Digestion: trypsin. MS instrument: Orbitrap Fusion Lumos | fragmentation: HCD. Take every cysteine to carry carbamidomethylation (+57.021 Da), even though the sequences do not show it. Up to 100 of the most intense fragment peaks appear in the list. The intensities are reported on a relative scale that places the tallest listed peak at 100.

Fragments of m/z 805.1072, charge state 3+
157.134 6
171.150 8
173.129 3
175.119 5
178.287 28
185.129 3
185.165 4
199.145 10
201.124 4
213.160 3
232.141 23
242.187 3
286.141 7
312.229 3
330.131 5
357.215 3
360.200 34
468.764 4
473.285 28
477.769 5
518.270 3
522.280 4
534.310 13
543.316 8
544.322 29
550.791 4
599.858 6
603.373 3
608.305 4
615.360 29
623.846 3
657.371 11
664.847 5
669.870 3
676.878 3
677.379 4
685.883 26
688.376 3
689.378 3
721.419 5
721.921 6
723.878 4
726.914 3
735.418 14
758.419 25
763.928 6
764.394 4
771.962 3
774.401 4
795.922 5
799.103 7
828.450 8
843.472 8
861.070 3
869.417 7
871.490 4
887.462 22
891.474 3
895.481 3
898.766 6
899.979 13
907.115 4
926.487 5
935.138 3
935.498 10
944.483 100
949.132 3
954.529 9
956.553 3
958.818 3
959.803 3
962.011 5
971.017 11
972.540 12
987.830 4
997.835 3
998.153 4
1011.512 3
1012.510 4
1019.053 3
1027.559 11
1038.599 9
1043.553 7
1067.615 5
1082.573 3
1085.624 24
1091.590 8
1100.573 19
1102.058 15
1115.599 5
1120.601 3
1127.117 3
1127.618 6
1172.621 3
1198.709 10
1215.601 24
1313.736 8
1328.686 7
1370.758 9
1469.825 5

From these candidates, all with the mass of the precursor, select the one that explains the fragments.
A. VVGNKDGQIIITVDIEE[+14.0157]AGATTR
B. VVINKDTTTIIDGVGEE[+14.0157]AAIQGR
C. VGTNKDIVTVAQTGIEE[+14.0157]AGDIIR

Answer B: VVINKDTTTIIDGVGEE[+14.0157]AAIQGR. Matched b and y ions: 4 for A, 38 for B and 3 for C.

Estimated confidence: fairly high, 90%
Identified fragments: 175.12 y_1 +R; 232.14 y_2 +G; 360.20 y_3 +Q; 473.29 y_4 +I; 544.32 y_5 +A; 615.36 y_6 +A; 758.42 y_7 +E[+14.0157]; 887.46 y_8 +E; 944.48 y_9 +G; 1043.55 y_10 +V; 522.28 y_10(2+); 1100.57 y_11 +G; 550.79 y_11(2+); 1215.60 y_12 +D; 608.31 y_12(2+); 1328.69 y_13 +I; 664.85 y_13(2+); 199.15 b_2 +VV; 312.23 b_3 +I; 871.49 b_8; 972.54 b_9 +T; 1085.62 b_10 +I; 543.32 b_10(2+); 1198.71 b_11 +I; 599.86 b_11(2+); 1313.74 b_12 +D; 657.37 b_12(2+); 1370.76 b_13 +G; 685.88 b_13(2+); 1469.83 b_14 +V; 735.42 b_14(2+); 763.93 b_15(2+) +G; 828.45 b_16(2+) +E; 899.98 b_17(2+) +E[+14.0157]; 935.50 b_18(2+) +A; 971.02 b_19(2+) +A; 1027.56 b_20(2+) +I; 1091.59 b_21(2+) +Q; 1082.57 y_11-18; 954.53 b_9-18; 477.77 b_9-18(2+); 1067.62 b_10-18; 534.31 b_10-18(2+); 676.88 b_13-18(2+); 891.47 b_17-17(2+); 962.01 b_19-18(2+); 1019.05 b_20-17(2+); 171.15 a_2; 799.10 precursor-18(3+); 157.13 int. AI-28; 185.13 int. AI; 185.17 int. VI-28; 213.16 int. VI; 286.14 int. IDG; 330.13 int. GEE[+14.0157]